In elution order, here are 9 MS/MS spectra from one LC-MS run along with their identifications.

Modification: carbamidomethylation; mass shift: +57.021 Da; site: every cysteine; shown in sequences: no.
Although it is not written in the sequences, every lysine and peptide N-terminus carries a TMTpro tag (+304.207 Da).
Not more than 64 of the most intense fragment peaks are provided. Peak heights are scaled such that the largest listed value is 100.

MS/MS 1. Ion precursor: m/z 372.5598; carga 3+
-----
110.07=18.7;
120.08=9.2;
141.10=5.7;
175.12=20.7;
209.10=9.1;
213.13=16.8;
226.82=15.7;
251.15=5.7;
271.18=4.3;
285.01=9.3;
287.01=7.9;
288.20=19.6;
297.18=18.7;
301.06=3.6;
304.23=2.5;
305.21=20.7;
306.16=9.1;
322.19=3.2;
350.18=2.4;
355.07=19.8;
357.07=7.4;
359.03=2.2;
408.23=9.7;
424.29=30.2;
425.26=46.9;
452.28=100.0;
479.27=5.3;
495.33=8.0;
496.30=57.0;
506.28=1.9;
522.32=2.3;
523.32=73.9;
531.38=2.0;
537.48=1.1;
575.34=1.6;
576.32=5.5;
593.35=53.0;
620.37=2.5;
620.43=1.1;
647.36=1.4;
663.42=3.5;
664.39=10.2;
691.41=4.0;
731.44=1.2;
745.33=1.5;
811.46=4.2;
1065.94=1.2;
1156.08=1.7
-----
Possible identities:
1. FAPAHLR - 99%
Elemental formula: C46[13C]7H83N13[15N]2O11
What each peak is:
175.12 y(1)
288.20 y(2)
425.26 y(3)
213.13 y(3)++
496.30 y(4)
593.35 y(5)
297.18 y(5)++
664.39 y(6)
452.28 b(1)
523.32 b(2)
620.37 b(3)
691.41 b(4)
271.18 y(2)-NH3
408.23 y(3)-NH3
479.27 y(4)-NH3
576.32 y(5)-NH3
647.36 y(6)-NH3
424.29 a(1)
495.33 a(2)
663.42 a(4)
209.10 int(AH)
251.15 int(HL)
306.16 int(PAH)
322.19 int(AHL)
110.07 imm(H)
120.08 imm(F)
305.21 tag ion

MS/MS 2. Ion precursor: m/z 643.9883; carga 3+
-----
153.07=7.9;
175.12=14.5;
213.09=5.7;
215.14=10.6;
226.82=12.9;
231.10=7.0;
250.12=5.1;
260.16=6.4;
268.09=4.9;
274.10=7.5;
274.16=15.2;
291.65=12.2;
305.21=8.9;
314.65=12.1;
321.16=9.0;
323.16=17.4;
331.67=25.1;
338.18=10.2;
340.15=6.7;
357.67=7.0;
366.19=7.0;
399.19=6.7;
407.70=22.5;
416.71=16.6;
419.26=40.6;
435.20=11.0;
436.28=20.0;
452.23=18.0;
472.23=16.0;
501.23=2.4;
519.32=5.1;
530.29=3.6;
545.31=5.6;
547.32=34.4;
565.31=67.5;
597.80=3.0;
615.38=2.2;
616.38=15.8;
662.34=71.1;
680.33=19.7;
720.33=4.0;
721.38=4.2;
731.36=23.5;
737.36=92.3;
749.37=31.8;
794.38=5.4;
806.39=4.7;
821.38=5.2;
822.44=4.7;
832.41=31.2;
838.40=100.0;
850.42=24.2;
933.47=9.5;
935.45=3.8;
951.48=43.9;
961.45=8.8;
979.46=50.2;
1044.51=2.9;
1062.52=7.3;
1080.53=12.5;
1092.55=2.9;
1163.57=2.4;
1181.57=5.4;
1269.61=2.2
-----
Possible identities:
1. NQDSTELTGDINYR - 99%
Elemental formula: C74[13C]7H129N21[15N]2O31
What each peak is:
175.12 y(1)
338.18 y(2)
452.23 y(3)
565.31 y(4)
680.33 y(5)
737.36 y(6)
838.40 y(7)
951.48 y(8)
1080.53 y(9)
1181.57 y(10)
419.26 b(1)
547.32 b(2)
662.34 b(3)
749.37 b(4)
850.42 b(5)
979.46 b(6)
1092.55 b(7)
321.16 y(2)-NH3
435.20 y(3)-NH3
720.33 y(6)-NH3
821.38 y(7)-NH3
933.47 y(8)-H2O
1062.52 y(9)-H2O
1163.57 y(10)-H2O
530.29 b(2)-NH3
731.36 b(4)-H2O
832.41 b(5)-H2O
961.45 b(6)-H2O
519.32 a(2)
721.38 a(4)
213.09 int(TE-H2O)
215.14 int(LT)
231.10 int(TE)
274.10 int(TGD)
305.21 tag ion

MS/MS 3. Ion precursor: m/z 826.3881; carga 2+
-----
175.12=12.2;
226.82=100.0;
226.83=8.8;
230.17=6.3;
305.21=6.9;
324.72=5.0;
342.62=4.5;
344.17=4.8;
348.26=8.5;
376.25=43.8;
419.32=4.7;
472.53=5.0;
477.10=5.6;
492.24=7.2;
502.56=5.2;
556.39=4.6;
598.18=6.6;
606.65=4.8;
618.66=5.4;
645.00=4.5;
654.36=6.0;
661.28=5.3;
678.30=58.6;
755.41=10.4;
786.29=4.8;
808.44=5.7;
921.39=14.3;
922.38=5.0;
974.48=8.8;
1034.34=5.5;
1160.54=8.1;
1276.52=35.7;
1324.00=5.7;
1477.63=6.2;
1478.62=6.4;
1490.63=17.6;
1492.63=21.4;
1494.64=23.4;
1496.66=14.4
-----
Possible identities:
1. APEEGADGEMWR - 90%
Elemental formula: C64[13C]7H107N17[15N]2O24S
What each peak is:
175.12 y(1)
492.24 y(3)
678.30 y(5)
921.39 y(8)
1276.52 y(11)
376.25 b(1)
974.48 b(7)
1160.54 b(9)
344.17 y(2)-NH3
661.28 y(5)-NH3
348.26 a(1)
305.21 tag ion

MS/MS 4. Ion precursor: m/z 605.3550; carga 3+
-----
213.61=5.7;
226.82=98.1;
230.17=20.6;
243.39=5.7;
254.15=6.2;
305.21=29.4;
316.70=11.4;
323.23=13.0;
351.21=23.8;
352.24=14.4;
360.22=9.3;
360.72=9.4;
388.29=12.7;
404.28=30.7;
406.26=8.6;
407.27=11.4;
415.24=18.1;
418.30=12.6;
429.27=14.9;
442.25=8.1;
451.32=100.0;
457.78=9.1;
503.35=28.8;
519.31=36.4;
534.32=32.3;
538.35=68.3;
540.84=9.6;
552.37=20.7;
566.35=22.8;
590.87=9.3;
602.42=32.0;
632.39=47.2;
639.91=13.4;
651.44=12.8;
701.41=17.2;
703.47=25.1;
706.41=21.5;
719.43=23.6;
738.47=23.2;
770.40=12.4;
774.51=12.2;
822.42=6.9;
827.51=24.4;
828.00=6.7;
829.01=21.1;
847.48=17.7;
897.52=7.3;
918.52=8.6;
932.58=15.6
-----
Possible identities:
1. VDLSQASASLSK - 99%
Elemental formula: C66[13C]14H138N16[15N]4O26
What each peak is:
451.32 y(1)
538.35 y(2)
651.44 y(3)
738.47 y(4)
404.28 b(1)
519.31 b(2)
632.39 b(3)
719.43 b(4)
847.48 b(5)
918.52 b(6)
701.41 b(4)-H2O
305.21 tag ion

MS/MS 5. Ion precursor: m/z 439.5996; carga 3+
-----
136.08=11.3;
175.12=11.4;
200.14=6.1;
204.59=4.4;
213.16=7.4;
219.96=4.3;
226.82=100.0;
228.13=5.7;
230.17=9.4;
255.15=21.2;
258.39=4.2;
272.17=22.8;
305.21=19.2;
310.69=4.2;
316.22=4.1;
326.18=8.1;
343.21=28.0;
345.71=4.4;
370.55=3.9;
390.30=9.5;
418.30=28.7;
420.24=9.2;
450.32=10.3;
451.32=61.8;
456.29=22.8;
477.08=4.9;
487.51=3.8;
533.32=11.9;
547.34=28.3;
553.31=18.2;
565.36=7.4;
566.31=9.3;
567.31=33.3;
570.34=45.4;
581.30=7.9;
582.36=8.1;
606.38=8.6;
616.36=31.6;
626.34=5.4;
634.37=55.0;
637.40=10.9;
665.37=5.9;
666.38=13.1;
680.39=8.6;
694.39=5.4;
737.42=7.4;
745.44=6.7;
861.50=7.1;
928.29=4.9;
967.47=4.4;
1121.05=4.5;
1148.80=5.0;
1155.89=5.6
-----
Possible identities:
1. LESLNIAPR - 99%
Elemental formula: C52[13C]7H102N14[15N]2O17
What each peak is:
175.12 y(1)
272.17 y(2)
343.21 y(3)
456.29 y(4)
570.34 y(5)
418.30 b(1)
547.34 b(2)
634.37 b(3)
861.50 b(5)
255.15 y(2)-NH3
326.18 y(3)-NH3
553.31 y(5)-NH3
616.36 b(3)-H2O
390.30 a(1)
606.38 a(3)
200.14 int(LN-CO)
228.13 int(LN)
305.21 tag ion

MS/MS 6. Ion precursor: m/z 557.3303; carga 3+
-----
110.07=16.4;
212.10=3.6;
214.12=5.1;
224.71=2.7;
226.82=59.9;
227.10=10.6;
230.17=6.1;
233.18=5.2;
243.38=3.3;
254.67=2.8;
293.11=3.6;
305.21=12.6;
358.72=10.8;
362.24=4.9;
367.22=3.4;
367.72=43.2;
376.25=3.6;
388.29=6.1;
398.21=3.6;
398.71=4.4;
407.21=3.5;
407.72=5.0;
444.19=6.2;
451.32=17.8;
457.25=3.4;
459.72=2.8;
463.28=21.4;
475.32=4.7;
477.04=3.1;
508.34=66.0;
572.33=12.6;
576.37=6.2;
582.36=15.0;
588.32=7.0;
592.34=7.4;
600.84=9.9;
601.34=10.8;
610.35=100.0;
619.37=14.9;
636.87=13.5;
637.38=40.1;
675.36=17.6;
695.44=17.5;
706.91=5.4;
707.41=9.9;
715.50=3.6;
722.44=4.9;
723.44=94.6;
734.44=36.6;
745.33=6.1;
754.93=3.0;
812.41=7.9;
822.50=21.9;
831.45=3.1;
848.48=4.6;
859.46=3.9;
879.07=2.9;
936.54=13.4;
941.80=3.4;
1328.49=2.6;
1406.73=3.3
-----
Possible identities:
1. GTFLVNPEGK - 99%
Elemental formula: C64[13C]14H126N14[15N]4O21
What each peak is:
451.32 y(1)
508.34 y(2)
254.67 y(2)++
637.38 y(3)
734.44 y(4)
367.72 y(4)++
848.48 y(5)
362.24 b(1)
463.28 b(2)
610.35 b(3)
723.44 b(4)
822.50 b(5)
936.54 b(6)
619.37 y(3)-H2O
358.72 y(4)-H2O++
831.45 y(5)-NH3
592.34 b(3)-H2O
582.36 a(3)
695.44 a(4)
212.10 int(NP)
214.12 int(VN)
227.10 int(PE)
305.21 tag ion

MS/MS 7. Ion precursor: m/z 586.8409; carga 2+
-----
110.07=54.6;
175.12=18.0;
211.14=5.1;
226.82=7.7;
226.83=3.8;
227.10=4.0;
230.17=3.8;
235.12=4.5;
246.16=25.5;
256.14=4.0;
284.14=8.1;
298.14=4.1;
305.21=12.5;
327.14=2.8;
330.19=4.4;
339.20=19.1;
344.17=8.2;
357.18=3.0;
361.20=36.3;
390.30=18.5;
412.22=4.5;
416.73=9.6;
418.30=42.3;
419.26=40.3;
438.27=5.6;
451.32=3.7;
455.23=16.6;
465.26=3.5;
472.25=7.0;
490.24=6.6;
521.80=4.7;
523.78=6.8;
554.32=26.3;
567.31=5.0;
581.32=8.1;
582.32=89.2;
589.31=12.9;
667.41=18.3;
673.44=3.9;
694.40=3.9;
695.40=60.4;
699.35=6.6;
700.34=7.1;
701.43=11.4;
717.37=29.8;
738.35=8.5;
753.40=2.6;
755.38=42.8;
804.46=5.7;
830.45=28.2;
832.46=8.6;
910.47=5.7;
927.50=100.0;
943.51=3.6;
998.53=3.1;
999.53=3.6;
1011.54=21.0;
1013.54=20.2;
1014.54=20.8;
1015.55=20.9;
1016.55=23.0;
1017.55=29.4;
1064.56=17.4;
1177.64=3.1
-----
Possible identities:
1. IPWPEAR - 85%
2. none of these - 15%
Elemental formula: C49[13C]7H86N12[15N]2O13
What each peak is:
175.12 y(1)
246.16 y(2)
472.25 y(4)
755.38 y(6)
418.30 b(1)
701.43 b(3)
455.23 y(4)-NH3
738.35 y(6)-NH3
390.30 a(1)
673.44 a(3)
305.21 tag ion
Probable second peptide in the scan: NYIHPLQVEWR, 3+, precursor 586.99. Ions: y(2) 361.20, y(3) 490.24, b(2) 582.32, y(4) 589.31, b(3) 695.40, y(5) 717.37, y(6) 830.45, b(4) 832.46, y(7) 927.50, y(8) 1064.56, y(9) 1177.64

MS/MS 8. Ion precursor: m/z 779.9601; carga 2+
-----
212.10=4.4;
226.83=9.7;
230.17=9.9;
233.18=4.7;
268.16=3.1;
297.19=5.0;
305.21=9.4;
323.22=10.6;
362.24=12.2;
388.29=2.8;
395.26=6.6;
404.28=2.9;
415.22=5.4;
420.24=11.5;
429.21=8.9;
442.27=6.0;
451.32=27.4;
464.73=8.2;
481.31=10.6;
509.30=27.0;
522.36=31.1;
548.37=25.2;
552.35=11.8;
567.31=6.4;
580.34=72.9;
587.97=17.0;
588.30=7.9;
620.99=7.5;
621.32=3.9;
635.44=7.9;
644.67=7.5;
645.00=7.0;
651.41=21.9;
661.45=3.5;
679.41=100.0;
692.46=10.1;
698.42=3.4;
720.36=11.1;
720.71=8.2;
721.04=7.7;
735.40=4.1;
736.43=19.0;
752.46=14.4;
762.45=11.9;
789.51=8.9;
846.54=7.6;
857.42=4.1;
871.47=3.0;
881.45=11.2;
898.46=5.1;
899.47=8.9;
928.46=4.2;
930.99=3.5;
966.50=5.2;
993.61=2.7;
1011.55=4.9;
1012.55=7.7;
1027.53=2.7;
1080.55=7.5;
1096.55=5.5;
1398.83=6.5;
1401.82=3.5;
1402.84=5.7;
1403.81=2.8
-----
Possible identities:
1. DFPAYLPK - 90%
Elemental formula: C63[13C]14H117N11[15N]4O18
What each peak is:
451.32 y(1)
548.37 y(2)
661.45 y(3)
420.24 b(1)
567.31 b(2)
735.40 b(4)
898.46 b(5)
1011.55 b(6)
305.21 tag ion

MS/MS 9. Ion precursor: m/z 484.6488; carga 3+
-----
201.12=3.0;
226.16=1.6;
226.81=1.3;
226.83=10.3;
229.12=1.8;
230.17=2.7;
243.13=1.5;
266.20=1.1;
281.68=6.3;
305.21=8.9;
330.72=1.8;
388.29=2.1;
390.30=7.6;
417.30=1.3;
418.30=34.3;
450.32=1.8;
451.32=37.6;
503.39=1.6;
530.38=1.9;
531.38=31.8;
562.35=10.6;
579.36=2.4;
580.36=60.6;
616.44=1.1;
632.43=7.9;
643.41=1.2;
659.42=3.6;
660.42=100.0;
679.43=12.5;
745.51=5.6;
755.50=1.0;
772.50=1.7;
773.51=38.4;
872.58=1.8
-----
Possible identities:
1. IIELVEK - 98%
Elemental formula: C55[13C]14H120N10[15N]4O18
What each peak is:
451.32 y(1)
226.16 y(1)++
580.36 y(2)
679.43 y(3)
418.30 b(1)
531.38 b(2)
660.42 b(3)
773.51 b(4)
872.58 b(5)
562.35 y(2)-H2O
281.68 y(2)-H2O++
755.50 b(4)-H2O
390.30 a(1)
503.39 a(2)
632.43 a(3)
745.51 a(4)
201.12 int(VE-CO)
229.12 int(VE)
243.13 int(IE)
305.21 tag ion

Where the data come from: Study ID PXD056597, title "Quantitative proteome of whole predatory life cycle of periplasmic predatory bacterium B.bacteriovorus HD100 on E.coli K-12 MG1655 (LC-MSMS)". Material from Bdellovibrio bacteriovorus HD100 was analysed. The sample: strain: HD100 and K-12 MG1655; material: cell pellet; genotype: wild type; medium: Ca/HEPES buffer. The protein sample was treated with trypsin for digestion. The instrument in this experiment was Orbitrap Fusion Lumos.